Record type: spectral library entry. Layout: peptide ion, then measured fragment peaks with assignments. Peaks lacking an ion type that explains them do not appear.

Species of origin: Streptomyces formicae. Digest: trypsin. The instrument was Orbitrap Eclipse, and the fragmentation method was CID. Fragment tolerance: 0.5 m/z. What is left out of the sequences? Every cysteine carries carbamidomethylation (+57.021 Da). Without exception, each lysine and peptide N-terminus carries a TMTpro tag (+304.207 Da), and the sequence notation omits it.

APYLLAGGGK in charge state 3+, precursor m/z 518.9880
peak 347.19 / 72 y(5)++
peak 422.75 / 309 b(5)-H2O++
peak 431.75 / 333 b(5)++
peak 451.31 / 283 y(1)
peak 452.31 / 53 y(1) isotope
peak 467.29 / 773 b(6)++
peak 495.81 / 501 b(7)++
peak 508.33 / 767 y(2)
peak 509.31 / 142 y(2) isotope
peak 513.34 / 178 precursor-H2O+++
peak 524.29 / 76 b(8)++
peak 552.80 / 159 b(9)++
peak 565.36 / 999 y(3)
peak 566.34 / 201 y(3) isotope
peak 622.43 / 490 y(4)
peak 623.43 / 171 y(4) isotope
peak 749.48 / 81 b(4)
peak 750.43 / 47 b(4) isotope
peak 844.53 / 271 b(5)-H2O
peak 845.50 / 88 b(5)-H2O isotope
peak 862.58 / 62 b(5)
peak 863.44 / 18 b(5) isotope
Match probability: 99%

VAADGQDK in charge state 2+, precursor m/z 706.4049
peak 376.25 / 106 a(1)
peak 404.27 / 450 b(1)
peak 451.31 / 653 y(1)
peak 452.19 / 58 y(1) isotope
peak 475.33 / 209 b(2)
peak 546.36 / 211 b(3)
peak 566.40 / 86 y(2)
peak 567.28 / 37 y(2) isotope
peak 661.38 / 999 b(4)
peak 662.29 / 216 b(4) isotope
peak 694.49 / 314 y(3)
peak 697.36 / 509 precursor-H2O++
peak 700.41 / 91 b(5)-H2O
peak 718.56 / 36 b(5)
peak 733.36 / 40 y(4)-H2O
peak 751.42 / 982 y(4)
peak 752.45 / 110 y(4) isotope
peak 846.41 / 111 b(6)
peak 866.46 / 241 y(5)
peak 937.51 / 224 y(6)
peak 961.50 / 621 b(7)
peak 962.45 / 120 b(7) isotope
peak 1008.56 / 732 y(7)
peak 1009.45 / 93 y(7) isotope
Match probability: 99%